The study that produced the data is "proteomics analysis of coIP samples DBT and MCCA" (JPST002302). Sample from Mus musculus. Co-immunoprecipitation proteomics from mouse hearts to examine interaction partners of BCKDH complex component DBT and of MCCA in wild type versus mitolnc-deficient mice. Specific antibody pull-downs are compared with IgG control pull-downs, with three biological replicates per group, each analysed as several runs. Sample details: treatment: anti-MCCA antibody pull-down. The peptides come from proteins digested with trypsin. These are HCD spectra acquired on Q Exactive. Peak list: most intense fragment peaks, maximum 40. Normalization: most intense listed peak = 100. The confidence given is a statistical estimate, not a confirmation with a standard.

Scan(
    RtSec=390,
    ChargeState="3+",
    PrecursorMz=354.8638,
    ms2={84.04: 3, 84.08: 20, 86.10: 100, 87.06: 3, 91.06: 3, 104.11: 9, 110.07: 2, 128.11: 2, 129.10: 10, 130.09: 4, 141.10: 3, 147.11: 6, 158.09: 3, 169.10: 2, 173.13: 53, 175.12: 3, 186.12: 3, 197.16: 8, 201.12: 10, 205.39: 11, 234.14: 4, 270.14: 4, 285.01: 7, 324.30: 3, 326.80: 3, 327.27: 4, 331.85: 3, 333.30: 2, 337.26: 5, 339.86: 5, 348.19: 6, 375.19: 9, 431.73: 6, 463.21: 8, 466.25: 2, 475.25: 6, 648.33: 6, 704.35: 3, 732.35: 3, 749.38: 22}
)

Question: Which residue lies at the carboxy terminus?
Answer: Lysine (K).

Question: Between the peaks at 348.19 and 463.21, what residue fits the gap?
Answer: The residue mass of aspartate (D) is 115.03, which matches the gap of 115.02.

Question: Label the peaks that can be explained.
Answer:
y1: 147.11
y2: 234.14
y3: 348.19
y4: 463.21
y5: 648.33
y6: 749.38
y6 2+: 375.19
y7 2+: 431.73
y8 2+: 475.25
b2: 201.12
y1-H2O: 129.10
y1-NH3: 130.09
y6-NH3: 732.35
y8-H2O 2+: 466.25
a2: 173.13
immonium K-NH3: 84.08
immonium L/I: 86.10
immonium N: 87.06

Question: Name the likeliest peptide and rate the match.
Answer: LSITK(+57.02)DNSK
Match confidence: highly likely, 90%

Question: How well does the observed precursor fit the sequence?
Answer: theoretical_mz=354.8645; error=-2.0 ppm.

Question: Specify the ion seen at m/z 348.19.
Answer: The signal at m/z 348.19 is annotated y3: the last 3 residues (NSK), charge 1+.